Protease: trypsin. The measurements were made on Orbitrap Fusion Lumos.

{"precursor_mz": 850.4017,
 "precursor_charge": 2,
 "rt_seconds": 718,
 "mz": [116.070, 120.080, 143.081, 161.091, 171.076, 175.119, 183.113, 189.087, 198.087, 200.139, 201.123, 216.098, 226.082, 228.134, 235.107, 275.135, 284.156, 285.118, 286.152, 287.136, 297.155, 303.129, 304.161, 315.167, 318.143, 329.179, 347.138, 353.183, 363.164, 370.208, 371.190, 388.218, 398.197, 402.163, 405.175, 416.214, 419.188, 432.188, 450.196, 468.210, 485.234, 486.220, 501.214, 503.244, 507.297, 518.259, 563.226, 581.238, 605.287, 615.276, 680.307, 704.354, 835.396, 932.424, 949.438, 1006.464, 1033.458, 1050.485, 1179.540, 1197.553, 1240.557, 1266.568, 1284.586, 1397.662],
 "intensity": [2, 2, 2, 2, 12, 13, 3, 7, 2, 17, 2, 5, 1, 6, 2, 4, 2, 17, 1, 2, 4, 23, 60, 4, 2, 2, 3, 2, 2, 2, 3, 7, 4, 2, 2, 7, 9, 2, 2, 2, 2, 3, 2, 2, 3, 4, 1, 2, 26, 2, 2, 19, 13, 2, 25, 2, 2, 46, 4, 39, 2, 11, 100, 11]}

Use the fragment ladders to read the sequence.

Precursor m/z 850.4017, charge 2+, neutral mass 1698.789 Da.

y series, C-terminal residue first, counted from water plus a proton (19.018):
y1 175.119: +156.101 = R
y2 304.161: +129.042 = E
y3 419.188: +115.027 = D
y4 518.259: +99.071 = V
y5 605.287: +87.028 = S
y6 704.354: +99.067 = V
y7 835.396: +131.042 = M
y8 949.438: +114.042 = N
y9 1050.485: +101.047 = T
y10 1197.553: +147.068 = F
y11 1284.586: +87.033 = S
y12 1397.662: +113.076 = L/I
How far from the last y ion to MH+? 302.13 = a stretch of undetermined residues

b ladder from the N-terminus, baseline proton = 1.007:
b2 189.087: +188.080 = a gap, perhaps G + M, or S + T
b3 303.129: +114.042 = N
b4 416.214: +113.085 = L/I
b5 503.244: +87.030 = S

These steps get as far as {188.080}NLSFTNMVSVDER, leaving the gaps open. Read L as L or I.

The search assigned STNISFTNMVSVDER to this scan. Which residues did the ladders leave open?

188.080 Da is ST, whose residues add up to 188.080.
The whole peptide comes to 1698.788 Da, against 1698.789 measured.

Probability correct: 0.99
Fragment ions:
y11	1284.586
y2	304.161
y9	1050.485
y10	1197.553
y5	605.287
y8	949.438
b3	303.129
y6	704.354
b3-H2O	285.118
NI-CO internal	200.139
y1	175.119
y7	835.396
b2-H2O	171.076
y11-H2O	1266.568
y12	1397.662
y3	419.188
a4	388.218
b2	189.087
b4	416.214
NI internal	228.134
TN internal	216.098
a3	275.135
y4	518.259
NIS internal	315.167
y10-H2O	1179.540
NIS-H2O internal	297.155
IS-H2O internal	183.113
b5-NH3	486.220
TNM internal	347.138
a2	161.091
b5	503.244
Imm-F	120.080
y3-NH3	402.163
IS internal	201.123
SFTN internal	450.196
TNI internal	329.179
y9-NH3	1033.458
b5-H2O	485.234
SF internal	235.107
FTN internal	363.164
NMVS internal	432.188
y2-NH3	287.136
TN-H2O internal	198.087
y2-H2O	286.152